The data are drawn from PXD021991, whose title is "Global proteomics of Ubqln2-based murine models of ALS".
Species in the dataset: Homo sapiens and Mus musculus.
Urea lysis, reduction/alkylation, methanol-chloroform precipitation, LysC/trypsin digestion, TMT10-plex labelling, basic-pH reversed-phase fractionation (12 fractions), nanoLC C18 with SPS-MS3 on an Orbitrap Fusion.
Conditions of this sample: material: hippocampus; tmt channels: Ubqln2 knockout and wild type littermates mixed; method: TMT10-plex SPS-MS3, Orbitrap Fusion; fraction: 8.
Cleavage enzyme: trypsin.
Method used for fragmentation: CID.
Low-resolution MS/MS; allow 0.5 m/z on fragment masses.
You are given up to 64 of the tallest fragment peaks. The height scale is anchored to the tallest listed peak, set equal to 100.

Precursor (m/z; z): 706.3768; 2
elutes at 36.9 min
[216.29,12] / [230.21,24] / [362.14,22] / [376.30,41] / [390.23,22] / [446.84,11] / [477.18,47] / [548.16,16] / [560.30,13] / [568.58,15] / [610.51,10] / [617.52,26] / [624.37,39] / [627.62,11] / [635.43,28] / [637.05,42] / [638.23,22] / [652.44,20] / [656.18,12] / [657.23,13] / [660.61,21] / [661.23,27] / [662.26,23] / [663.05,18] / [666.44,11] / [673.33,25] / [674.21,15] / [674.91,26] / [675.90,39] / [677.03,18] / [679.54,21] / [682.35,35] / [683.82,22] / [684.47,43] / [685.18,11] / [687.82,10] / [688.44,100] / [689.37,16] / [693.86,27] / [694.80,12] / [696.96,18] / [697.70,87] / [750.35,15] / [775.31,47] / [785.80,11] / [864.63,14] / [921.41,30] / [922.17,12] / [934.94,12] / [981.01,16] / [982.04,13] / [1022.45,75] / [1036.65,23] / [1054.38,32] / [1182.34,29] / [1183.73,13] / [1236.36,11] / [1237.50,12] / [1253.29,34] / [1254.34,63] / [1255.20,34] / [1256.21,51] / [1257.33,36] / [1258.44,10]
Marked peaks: 376.30 = y1 +K(tmt) | 477.18 = y2 +T | 750.35 = y4 +LC(cam) | 921.41 = y6 +GN | 1022.45 = y7 +T | 390.23 = b1 +(tmt)-C(cam) | 548.16 = b3 +TG | 775.31 = b5 +NL | 362.14 = a1 | 697.70 = parent-18(2+)
Proposed peptide: (tmt)-C(cam)TGNLC(cam)TK(tmt) (99%)
Intensity explained: 24%; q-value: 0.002; Measured neutral mass: 1410.739 Da; Specificity: one end was not made by the enzyme